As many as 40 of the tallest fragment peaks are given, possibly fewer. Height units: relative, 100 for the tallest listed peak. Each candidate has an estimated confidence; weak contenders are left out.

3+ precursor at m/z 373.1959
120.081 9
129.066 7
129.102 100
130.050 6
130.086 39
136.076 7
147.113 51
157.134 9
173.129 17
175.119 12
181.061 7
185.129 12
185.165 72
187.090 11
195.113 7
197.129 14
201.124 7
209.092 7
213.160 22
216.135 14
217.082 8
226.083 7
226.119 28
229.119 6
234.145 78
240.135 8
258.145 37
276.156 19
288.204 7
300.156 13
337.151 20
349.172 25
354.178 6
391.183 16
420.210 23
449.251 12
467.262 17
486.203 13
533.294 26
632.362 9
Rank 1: ENKLEIDEK - 0.90
Mods: none
Elemental formula: C47H80N12O19
Precursor error: -0.4 ppm
Explained intensity: 38%
Cleavages seen: 3 of 8
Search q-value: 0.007
Protein: Phosphoenolpyruvate-protein phosphotransferase (ptsP, D5RFR8)
Precursor neutral mass: 1116.566 Da
Residues whose order the peaks leave open: E1-I6
Ion assignments: 147.113 (y1); 276.156 (y2); 391.183 (y3); 129.102 (y1-H2O); 130.086 (y1-NH3); 258.145 (y2-H2O); 187.090 (y3-H2O++); 226.083 (b2-H2O); 354.178 (b3-H2O); 467.262 (b4-H2O)

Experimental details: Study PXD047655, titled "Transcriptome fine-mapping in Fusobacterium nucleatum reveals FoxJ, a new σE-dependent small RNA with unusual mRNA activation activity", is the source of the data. The sample was obtained from Fusobacterium nucleatum subsp. nucleatum ATCC 23726. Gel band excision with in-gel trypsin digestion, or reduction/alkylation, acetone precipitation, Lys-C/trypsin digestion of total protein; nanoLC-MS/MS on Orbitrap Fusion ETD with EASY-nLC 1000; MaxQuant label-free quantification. Experimental condition: strain: ATCC 23726; material: cells; genome: NZ_CP028109.1. Protease: trypsin. MS2 spectra: HCD, acquired on Orbitrap Fusion.